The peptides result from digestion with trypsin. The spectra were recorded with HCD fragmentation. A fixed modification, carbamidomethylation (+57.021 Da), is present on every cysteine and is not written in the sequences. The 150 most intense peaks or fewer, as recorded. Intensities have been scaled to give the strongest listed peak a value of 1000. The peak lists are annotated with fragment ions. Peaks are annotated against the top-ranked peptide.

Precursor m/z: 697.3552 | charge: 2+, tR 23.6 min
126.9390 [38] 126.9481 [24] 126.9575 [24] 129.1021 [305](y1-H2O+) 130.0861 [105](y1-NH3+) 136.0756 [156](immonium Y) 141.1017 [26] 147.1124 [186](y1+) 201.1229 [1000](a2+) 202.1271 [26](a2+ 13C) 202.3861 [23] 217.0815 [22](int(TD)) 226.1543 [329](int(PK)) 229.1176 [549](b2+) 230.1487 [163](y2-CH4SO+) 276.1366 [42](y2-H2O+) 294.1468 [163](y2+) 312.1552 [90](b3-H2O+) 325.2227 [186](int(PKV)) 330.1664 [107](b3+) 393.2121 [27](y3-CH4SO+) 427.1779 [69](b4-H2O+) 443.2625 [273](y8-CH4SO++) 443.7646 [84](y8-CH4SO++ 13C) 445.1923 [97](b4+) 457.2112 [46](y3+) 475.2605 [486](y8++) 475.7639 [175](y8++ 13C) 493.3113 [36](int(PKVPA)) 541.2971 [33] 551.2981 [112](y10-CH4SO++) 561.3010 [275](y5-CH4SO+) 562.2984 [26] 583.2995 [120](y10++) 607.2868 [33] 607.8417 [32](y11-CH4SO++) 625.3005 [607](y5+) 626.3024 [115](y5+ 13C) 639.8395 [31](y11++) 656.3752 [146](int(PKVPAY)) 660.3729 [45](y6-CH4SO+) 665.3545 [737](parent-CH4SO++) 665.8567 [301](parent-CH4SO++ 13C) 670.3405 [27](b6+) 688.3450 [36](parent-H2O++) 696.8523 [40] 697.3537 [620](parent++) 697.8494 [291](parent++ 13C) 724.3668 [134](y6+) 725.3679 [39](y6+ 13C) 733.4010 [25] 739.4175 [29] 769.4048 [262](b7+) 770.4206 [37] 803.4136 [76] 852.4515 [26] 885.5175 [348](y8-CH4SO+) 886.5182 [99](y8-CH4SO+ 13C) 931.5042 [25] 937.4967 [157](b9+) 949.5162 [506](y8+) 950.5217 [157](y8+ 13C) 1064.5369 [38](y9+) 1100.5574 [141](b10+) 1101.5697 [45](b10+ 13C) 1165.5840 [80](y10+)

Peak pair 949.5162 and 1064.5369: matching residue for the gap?
Taking the difference yields 115.0207, in agreement with aspartate (D), residue mass 115.0269.

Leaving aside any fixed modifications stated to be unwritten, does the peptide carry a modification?
Affirmative: oxidation on M11.

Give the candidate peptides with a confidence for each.
1. DITDPKVPAYM(+15.99)K, probability 99%

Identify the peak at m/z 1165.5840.
m/z 1165.5840 is assigned as y10+, that is, the last 10 residues (TDPKVPAYMK), charge 1+.

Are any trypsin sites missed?
Yes, 1: after K6.

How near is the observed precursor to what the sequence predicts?
Referenced to the computed m/z of 697.3552, the error is 0.0 ppm.

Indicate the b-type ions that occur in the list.
b2, b3, b4, b6, b7, b9 and b10.